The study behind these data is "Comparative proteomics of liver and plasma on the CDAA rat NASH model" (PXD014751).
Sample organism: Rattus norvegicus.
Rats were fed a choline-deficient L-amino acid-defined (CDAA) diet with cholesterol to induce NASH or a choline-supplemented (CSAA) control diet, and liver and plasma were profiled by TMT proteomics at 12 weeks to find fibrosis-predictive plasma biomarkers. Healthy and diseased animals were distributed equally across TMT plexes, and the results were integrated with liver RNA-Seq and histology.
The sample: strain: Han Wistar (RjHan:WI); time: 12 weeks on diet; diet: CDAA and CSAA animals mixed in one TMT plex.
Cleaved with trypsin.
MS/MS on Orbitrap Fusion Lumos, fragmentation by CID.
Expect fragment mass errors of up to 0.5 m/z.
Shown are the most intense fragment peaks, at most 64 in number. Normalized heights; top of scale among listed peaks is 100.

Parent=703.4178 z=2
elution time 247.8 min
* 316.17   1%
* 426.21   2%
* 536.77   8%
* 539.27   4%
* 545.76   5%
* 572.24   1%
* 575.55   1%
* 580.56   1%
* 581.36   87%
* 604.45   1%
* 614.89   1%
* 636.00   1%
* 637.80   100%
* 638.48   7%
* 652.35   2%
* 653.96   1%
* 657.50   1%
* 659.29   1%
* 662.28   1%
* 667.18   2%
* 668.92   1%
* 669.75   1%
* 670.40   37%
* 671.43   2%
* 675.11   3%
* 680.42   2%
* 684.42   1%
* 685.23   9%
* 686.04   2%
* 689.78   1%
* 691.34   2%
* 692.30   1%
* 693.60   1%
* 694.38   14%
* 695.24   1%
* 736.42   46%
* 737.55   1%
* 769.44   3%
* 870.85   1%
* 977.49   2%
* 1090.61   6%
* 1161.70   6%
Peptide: [+229.1629]-M[+15.9949]IFVPGSIALL [very strong, 99%]
Molecular formula: C64[13C]4H113N12[15N]O16S
Precursor mass error: -3.1 ppm
Explained intensity: 32%
Backbone bonds with an ion: 5 of 10
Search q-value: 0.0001
Precursor neutral mass: 1404.821 Da
Order taken from the database: M1-F3, P5-S7
Marked peaks:
y3	316.17
y7	670.40
y8	769.44
b4	736.42
b7	977.49
b8	1090.61
b9	1161.70
y7-H2O	652.35
prec-H2O++	694.38
y7 13C	671.43
b4 13C	737.55